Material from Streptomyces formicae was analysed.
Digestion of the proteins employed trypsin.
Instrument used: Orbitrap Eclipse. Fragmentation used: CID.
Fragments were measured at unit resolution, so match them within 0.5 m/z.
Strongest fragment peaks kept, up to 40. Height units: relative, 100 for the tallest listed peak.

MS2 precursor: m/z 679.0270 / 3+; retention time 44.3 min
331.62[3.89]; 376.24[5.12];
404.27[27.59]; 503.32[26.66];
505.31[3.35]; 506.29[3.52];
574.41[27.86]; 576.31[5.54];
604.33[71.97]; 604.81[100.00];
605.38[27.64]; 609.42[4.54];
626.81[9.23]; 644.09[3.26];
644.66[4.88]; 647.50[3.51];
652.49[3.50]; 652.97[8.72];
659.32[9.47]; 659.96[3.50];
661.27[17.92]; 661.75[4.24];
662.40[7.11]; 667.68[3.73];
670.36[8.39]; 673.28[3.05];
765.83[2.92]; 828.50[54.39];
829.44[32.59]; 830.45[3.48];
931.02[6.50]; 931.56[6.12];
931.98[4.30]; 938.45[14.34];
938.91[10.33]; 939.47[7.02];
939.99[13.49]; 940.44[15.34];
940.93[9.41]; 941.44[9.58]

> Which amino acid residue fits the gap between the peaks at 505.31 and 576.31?
For a gap of 71.00, the match is alanine (A), with residue mass 71.04.

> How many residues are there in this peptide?
It has 15 residues.

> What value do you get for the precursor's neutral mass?
The neutral mass is 2034.059 Da, from (m/z − 1.00728) × 3.

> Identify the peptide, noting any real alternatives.
[+304.2071]-TVAHDGPVYERPYAR
Est. probability: 99%

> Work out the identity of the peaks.
- 505.31: b2
- 506.29: y4
- 576.31: b3
- 604.81: y10^2+
- 652.97: y11-18^2+
- 661.75: y11^2+
- 673.28: p-18^3+
- 828.50: b5
- 829.44: b5 13C
- 931.02: b14^2+

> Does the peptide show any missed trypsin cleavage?
Zero.

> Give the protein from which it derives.
Phosphoribosylformylglycinamidine synthase subunit PurL (purL, A0A291QBA2), residues 378 to 392.

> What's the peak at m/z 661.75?
Ion: y11^2+. m/z: 661.75. Corresponds to the last 11 residues (DGPVYERPYAR), charge 2+.